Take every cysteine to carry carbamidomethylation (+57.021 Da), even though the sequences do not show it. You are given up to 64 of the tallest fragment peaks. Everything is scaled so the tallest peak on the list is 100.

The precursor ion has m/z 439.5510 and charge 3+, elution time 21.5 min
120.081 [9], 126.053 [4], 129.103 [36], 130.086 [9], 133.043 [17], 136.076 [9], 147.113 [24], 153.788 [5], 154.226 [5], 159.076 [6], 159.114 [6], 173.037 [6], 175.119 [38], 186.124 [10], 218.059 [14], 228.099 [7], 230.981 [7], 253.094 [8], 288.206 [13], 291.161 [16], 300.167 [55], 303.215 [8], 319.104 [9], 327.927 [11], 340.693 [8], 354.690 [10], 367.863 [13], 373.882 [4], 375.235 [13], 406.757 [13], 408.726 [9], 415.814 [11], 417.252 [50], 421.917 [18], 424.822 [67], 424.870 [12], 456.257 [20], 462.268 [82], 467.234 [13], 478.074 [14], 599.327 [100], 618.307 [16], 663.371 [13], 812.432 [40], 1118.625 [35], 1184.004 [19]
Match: CGTSVNVHSSLR
Chance of being right: 99%
Formula: C52H89N19O19S | Monoisotopic mass: 1315.6303 Da | Matched intensity: 47% | Residues whose order the peaks leave open: C1-G2, N6-V7
Peak annotations:
120.081 [9] n/a, 126.053 [4] n/a, 129.103 [36] n/a, 130.086 [9] n/a, 133.043 [17] a1, 136.076 [9] n/a, 147.113 [24] n/a, 153.788 [5] n/a, 154.226 [5] n/a, 159.076 [6] int GT, 159.114 [6] n/a, 173.037 [6] n/a, 175.119 [38] y1, 186.124 [10] n/a, 218.059 [14] b2, 228.099 [7] n/a, 230.981 [7] n/a, 253.094 [8] n/a, 288.206 [13] y2, 291.161 [16] y5-H2O(2+), 300.167 [55] y5(2+), 303.215 [8] n/a, 319.104 [9] b3, 327.927 [11] n/a, 340.693 [8] y6-H2O(2+), 354.690 [10] n/a, 367.863 [13] n/a, 373.882 [4] n/a, 375.235 [13] y3, 406.757 [13] n/a, 408.726 [9] n/a, 415.814 [11] n/a, 417.252 [50] n/a, 421.917 [18] n/a, 424.822 [67] n/a, 424.870 [12] n/a, 456.257 [20] y8(2+), 462.268 [82] y4, 467.234 [13] n/a, 478.074 [14] n/a, 599.327 [100] y5, 618.307 [16] n/a, 663.371 [13] n/a, 812.432 [40] y7, 1118.625 [35] n/a, 1184.004 [19] n/a

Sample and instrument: The study's record names Homo sapiens and Mus musculus. Proteins were digested with trypsin. Spectra were acquired on Q Exactive.